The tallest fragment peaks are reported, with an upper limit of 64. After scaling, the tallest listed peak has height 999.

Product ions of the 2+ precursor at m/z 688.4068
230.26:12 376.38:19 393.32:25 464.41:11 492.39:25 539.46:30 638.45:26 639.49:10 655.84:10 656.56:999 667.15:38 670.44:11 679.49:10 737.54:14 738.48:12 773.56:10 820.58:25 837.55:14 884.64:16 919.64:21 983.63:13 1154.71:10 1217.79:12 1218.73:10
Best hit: [+229.1629]-YVM[+15.9949]VVYK[+229.1629]
Est. probability: 90%
Mods: a TMT 6/10/11-plex tag on the N-terminus, oxidation on M3 and a TMT 6/10/11-plex tag on K7 | Molecular formula: C60[13C]8H108N10[15N]2O15S | Theoretical neutral mass: 1374.7987 Da | Precursor error: +0.3 ppm | Explained intensity: 13% | Bond coverage: 5 of 6 | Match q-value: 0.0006
Peaks accounted for:
230.26 12 unknown
376.38 19 y1
393.32 25 b1
464.41 11 a2
492.39 25 b2
539.46 30 y2
638.45 26 y3
639.49 10 unknown
655.84 10 unknown
656.56 999 unknown
667.15 38 unknown
670.44 11 unknown
679.49 10 unknown
737.54 14 unknown
738.48 12 unknown
773.56 10 unknown
820.58 25 b5-NH3
837.55 14 b5
884.64 16 unknown
919.64 21 unknown
983.63 13 unknown
1154.71 10 unknown
1217.79 12 unknown
1218.73 10 unknown

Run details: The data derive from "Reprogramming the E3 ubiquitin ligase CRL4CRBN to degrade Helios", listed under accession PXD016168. The sample was prepared from Homo sapiens. The sample: run type: fraction series; strain: Jurkat; material: cells; health: T-cell acute lymphoblastic leukemia cell line; time: 4 hours; tmt channels: vehicle (DMSO) x3, ALV1 1 µM, ALV2 1 µM; fraction: 23. Enzymatic digestion was performed using trypsin. Spectra were acquired by CID fragmentation; the instrument was Orbitrap Fusion Lumos. Low-resolution MS/MS; allow 0.5 m/z on fragment masses.